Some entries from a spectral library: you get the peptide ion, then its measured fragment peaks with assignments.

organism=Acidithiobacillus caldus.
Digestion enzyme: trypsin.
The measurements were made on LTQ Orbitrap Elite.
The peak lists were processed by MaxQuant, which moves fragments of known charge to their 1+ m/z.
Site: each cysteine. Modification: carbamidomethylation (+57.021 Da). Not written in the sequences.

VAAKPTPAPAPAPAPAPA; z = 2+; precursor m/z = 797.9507
239.96 10
242.08 15
254.18 20
255.02 30
272.13 15
282.13 14
311.14 15
337.13 131
339.16 19
351.22 21
355.19 303 y4
356.14 28
368.22 123 AAKP internal
370.24 33 b4
410.24 62
426.23 14 y5
434.26 28
451.24 28
454.22 29
469.23 29
505.33 59
506.27 26
512.21 24
523.33 627
524.30 76
535.25 34
568.34 134 b6
604.39 37
605.36 42
611.86 34 b14-H2O++
620.91 49
637.39 52
669.39 101 b15++
677.38 106 y15++
691.39 328 y8
695.97 99
704.91 466 b16++
705.39 207
712.95 138
736.45 336 b8
763.52 140
780.44 366
781.45 198
788.41 121
788.90 100
789.43 83 prec-NH3++
859.47 260 y10
871.49 30
875.64 12
902.55 21
904.52 524 b10
964.37 16
965.48 30
1001.64 45
1002.57 11
1023.29 12
1027.59 217 y12
1028.56 94
1042.73 17
1070.59 50
1072.64 999 b12
1073.60 395
1079.54 12
1110.56 20 y13-H2O
1167.67 22
1209.62 18
1225.65 333 y14
1226.63 141 y14 isotope
1240.71 991 b14
1241.69 560
1266.72 17
1280.63 65
1350.63 14
1408.77 576 b16
1409.15 14
1409.71 299
1410.14 33
1410.38 12
Match confidence: firm, 99%